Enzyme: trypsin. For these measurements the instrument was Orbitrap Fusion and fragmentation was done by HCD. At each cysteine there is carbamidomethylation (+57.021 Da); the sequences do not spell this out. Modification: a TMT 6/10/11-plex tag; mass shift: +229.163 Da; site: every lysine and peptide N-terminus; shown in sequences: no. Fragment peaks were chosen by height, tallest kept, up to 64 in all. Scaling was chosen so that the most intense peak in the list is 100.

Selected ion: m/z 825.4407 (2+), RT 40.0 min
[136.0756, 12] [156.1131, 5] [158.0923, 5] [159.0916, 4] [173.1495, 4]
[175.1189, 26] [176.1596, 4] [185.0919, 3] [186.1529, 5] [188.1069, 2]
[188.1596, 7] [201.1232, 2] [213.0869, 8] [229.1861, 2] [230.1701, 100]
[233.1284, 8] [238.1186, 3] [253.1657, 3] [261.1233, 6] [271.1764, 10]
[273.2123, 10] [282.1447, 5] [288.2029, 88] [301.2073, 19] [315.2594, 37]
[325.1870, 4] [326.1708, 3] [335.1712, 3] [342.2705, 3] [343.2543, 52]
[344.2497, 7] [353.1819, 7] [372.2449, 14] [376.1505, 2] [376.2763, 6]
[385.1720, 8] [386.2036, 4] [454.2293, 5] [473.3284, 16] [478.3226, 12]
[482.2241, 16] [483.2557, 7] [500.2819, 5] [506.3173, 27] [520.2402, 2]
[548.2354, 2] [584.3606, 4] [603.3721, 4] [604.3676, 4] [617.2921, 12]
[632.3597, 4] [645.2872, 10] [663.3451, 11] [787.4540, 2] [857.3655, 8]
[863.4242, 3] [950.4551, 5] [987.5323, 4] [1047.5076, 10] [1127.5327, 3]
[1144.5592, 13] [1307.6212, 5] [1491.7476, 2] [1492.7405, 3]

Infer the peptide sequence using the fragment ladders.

The precursor, m/z 825.4407 with charge state 2+, has neutral mass 1648.867 Da.

y series (read from the C-terminus; start 19.018, water plus a proton):
y1 175.1189: +156.1011 = R
y2 288.2029: +113.0840 = L/I
y4 500.2819: +212.0790 = a gap that fits D + P (order open)
y5 663.3451: +163.0632 = Y
y7 863.4242: +200.0791 = a gap that fits A + E (order open)
y8 950.4551: +87.0309 = S
y9 1047.5076: +97.0525 = P
y10 1144.5592: +97.0516 = P
y11 1307.6212: +163.0620 = Y
From the last y ion to the whole peptide (MH+): 342.25 = L/I with the terminal +229.16

Here is the b series, read from the N-terminus and starting from a proton (1.007):
b1 343.2543: +342.2470 = L/I with the terminal +229.16
b2 506.3173: +163.0630 = Y
b3 603.3721: +97.0548 = P
b5 787.4540: +184.0819 = a gap that fits P + S (order open)
b7 987.5323: +200.0783 = a gap that fits A + E (order open)

Result: LYPPS<gap 200.0783>Y<gap 212.0790>LR, incomplete where a mass is shown. Any L could be I.

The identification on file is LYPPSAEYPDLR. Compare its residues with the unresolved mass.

AE accounts for the 200.0783 gap (calc. 200.080).
PD accounts for the 212.0790 gap (calc. 212.080).
Calculated mass 1648.866 Da; observed 1648.867 Da.

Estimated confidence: near certain, 99%
Peak annotations:
- 136.0756: imm. Y
- 158.0923: y1-NH3
- 175.1189: y1
- 185.0919: internal PS
- 213.0869: internal PD
- 230.1701: tag ion
- 233.1284: internal YP-CO
- 261.1233: internal YP
- 271.1764: y2-NH3
- 282.1447: internal PPS
- 288.2029: y2
- 315.2594: a1
- 326.1708: internal PDL
- 343.2543: b1
- 353.1819: internal PPSA
- 376.1505: internal YPD
- 385.1720: internal PSAE
- 386.2036: y3-NH3
- 478.3226: a2
- 482.2241: internal PPSAE
- 483.2557: y4-NH3
- 500.2819: y4
- 506.3173: b2
- 548.2354: internal PSAEY
- 603.3721: b3
- 645.2872: internal PPSAEY
- 663.3451: y5
- 787.4540: b5
- 863.4242: y7
- 950.4551: y8
- 987.5323: b7
- 1047.5076: y9
- 1127.5327: y10-NH3
- 1144.5592: y10
- 1307.6212: y11